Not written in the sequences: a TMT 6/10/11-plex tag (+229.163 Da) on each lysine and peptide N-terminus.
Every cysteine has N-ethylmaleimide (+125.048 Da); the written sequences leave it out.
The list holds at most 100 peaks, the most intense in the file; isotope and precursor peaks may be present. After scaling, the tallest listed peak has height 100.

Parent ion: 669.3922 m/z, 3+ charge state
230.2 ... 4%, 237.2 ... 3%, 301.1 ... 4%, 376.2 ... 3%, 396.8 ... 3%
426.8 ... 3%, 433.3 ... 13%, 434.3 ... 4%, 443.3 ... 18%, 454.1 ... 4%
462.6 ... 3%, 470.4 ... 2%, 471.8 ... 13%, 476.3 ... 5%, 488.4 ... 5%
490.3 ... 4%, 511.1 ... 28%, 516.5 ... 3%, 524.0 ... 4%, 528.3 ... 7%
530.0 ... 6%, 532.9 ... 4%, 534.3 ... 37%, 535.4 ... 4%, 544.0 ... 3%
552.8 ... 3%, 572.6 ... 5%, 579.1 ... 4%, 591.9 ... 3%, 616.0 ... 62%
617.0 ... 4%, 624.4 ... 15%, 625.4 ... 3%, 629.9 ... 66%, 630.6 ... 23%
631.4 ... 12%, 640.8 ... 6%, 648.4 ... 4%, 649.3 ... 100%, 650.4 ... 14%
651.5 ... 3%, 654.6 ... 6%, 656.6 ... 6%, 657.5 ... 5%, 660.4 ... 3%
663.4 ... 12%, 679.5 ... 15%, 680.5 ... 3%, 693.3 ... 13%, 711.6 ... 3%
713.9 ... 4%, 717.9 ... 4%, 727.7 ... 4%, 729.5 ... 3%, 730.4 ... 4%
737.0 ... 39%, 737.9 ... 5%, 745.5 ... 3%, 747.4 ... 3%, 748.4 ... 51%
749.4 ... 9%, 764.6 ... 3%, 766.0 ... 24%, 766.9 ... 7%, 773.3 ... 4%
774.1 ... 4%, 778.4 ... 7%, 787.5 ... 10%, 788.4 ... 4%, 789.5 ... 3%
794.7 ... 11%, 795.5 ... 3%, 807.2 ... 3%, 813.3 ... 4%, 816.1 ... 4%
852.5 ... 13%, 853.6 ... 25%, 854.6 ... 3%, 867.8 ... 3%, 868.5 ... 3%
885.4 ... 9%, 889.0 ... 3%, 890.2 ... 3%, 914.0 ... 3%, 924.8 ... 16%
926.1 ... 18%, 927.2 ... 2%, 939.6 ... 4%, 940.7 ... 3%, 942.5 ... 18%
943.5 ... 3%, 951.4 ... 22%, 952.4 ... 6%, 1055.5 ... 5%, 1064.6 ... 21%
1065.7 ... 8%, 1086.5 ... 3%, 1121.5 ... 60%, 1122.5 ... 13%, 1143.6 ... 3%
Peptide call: APIICVLGHVDTGK, probability 0.99
Modifications: only the fixed ones; Monoisotopic mass: 2005.1436 Da; Error: +5.6 ppm; Share of listed intensity explained: 59%; Bonds covered: 11 of 13; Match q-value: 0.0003; Precursor neutral mass: 2005.155 Da
Fragment matches: 301.1 (b1), 376.2 (y1), 433.3 (y2), 434.3 (y2 M+1), 443.3 (y6^2+), 471.8 (y7^2+), 528.3 (y8^2+), 534.3 (y3), 535.4 (y3 M+1), 624.4 (b4), 625.4 (b4 M+1), 629.9 (b9^2+), 649.3 (y4), 650.4 (y4 M+1), 663.4 (parent-18^3+), 679.5 (b10^2+), 737.0 (b11^2+), 748.4 (y5 or y11^2+), 787.5 (b12^2+), 852.5 (b5), 853.6 (y13^2+), 885.4 (y6), 942.5 (y7), 943.5 (y7 M+1), 951.4 (b6), 952.4 (b6 M+1), 1055.5 (y8), 1064.6 (b7), 1065.7 (b7 M+1), 1121.5 (b8), 1122.5 (b8 M+1)

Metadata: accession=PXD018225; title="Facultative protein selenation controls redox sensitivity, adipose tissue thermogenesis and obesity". The sample was taken from Mus musculus. Tissue homogenized with TCEP and iodoacetamide or NEM alkylation, LysC/trypsin digestion, C18 SPE; nanoLC C18 180 min gradient, data-dependent MS/MS on Orbitrap (Fusion/Velos), some experiments with TMT SPS-MS3 quantitation. Proteolysis: trypsin. Which instrument and fragmentation? LTQ Orbitrap Velos and CID. Fragment tolerance: 0.5 m/z.